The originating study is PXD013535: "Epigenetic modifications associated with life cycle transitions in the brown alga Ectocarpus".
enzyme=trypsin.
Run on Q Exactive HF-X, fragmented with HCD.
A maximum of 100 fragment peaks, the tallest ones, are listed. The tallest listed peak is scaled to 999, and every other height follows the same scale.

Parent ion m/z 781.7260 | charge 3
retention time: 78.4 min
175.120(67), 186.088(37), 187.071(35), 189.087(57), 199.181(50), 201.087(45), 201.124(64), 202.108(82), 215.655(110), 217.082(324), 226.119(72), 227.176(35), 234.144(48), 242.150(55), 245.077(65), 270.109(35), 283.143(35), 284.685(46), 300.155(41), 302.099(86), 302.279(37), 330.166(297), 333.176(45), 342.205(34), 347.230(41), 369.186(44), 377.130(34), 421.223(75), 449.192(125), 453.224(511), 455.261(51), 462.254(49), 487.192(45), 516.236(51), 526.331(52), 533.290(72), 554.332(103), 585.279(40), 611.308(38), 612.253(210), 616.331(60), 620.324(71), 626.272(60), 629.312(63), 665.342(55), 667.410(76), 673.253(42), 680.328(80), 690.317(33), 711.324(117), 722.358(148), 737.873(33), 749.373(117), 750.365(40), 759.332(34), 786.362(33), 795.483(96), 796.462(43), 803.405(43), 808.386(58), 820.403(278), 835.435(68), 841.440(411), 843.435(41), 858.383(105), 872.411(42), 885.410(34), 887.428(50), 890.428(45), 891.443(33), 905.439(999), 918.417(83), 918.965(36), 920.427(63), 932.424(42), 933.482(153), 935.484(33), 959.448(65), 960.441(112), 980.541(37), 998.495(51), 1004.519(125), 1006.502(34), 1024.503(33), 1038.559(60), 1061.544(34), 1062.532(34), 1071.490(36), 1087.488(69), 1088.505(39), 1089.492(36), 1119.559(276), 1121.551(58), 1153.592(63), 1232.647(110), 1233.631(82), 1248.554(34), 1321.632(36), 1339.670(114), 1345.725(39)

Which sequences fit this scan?
IGVGQVIQGWDEGVPQM(ox)SLGEK (almost certain)

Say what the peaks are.
mz,ion
300.155,internal LGE
302.099,internal DEG
333.176,y3
421.223,y8-CH4SO^2+
453.224,y8^2+
455.261,b5
487.192,internal QGWD
526.331,a6
533.290,y5
554.332,b6
616.331,y6-CH4SO
667.410,b7
680.328,y6
795.483,b8
808.386,y7
841.440,y8-CH4SO
887.428,y8-H2O
905.439,y8
1004.519,y9
1038.559,b10
1061.544,y10
1153.592,b11
1321.632,b13-H2O
1339.670,b13
Probable second peptide in the scan: SELIDAIAESADISK (2+), giving b2 217.082, y2 234.144, b3 330.166, y3 347.230, y4 462.254, y6 620.324, b6 629.312, y8 820.403, y9 933.482, y11 1119.559, y13 1345.725